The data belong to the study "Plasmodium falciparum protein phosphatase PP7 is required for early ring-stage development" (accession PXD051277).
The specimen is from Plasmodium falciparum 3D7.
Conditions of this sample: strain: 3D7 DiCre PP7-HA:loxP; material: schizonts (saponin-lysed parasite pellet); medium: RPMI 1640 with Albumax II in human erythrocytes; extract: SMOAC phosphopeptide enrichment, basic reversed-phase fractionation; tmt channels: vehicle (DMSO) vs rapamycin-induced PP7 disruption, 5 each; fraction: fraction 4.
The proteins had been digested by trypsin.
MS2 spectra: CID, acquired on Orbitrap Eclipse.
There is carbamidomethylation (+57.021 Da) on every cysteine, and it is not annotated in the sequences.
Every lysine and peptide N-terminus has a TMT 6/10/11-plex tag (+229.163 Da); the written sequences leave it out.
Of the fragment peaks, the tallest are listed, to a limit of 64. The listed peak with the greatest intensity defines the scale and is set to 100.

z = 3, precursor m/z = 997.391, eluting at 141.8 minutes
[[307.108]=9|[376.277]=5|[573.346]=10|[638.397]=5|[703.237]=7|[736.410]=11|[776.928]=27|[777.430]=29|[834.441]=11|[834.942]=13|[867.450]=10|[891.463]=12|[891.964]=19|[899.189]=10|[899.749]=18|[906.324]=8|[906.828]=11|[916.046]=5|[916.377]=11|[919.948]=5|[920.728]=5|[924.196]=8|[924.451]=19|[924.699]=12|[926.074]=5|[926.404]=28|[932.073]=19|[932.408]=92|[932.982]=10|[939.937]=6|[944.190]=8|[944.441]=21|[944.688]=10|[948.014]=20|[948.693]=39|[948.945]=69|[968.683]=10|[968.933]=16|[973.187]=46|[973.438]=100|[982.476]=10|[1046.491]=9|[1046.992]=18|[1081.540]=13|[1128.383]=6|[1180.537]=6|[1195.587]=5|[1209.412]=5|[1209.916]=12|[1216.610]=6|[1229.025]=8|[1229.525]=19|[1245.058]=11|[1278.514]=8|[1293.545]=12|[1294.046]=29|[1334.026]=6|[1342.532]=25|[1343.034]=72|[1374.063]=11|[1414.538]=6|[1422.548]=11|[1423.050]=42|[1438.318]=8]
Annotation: 307.108 -> y2, 899.189 -> y6, 1438.318 -> y10, 1209.412 -> y16++, 573.346 -> b3, 736.410 -> b4, 867.450 -> b5, 982.476 -> b6, 1081.540 -> b7, 1195.587 -> b8, 776.928 -> b9++, 834.441 -> b10++, 891.463 -> b11++, 1046.491 -> b13++, 1342.532 -> b17++, 1422.548 -> b18++, 906.324 -> y12-H3PO4++, 932.982 -> b12-H3PO4++, 1229.025 -> b16-H3PO4++, 1293.545 -> b17-H3PO4++, 1334.026 -> b17-NH3++, 777.430 -> b9++ M+1, 834.942 -> b10++ M+1, 891.964 -> b11++ M+1, 906.828 -> y12-H3PO4++ M+1, 1046.992 -> b13++ M+1, 1209.916 -> y16++ M+1, 1229.525 -> b16-H3PO4++ M+1, 1294.046 -> b17-H3PO4++ M+1, 1343.034 -> b17++ M+1
Top hit: ETLYMDVNKDNT[Phospho]ES[Phospho]S[Phospho]EECQ, 0.98
Chemical formula: C107[13C]8H185N26[15N]2O54P3S2 | Intensity explained: 40% | Bond coverage: 12 of 18 | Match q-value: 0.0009 | Protein match: Casein kinase II subunit beta (PF3D7_1342400, Q8IDR5) | Organism: Plasmodium falciparum | Observed mass: 2989.151 Da | Order not shown by the fragments: E1-L3, T12-E13, S14-E17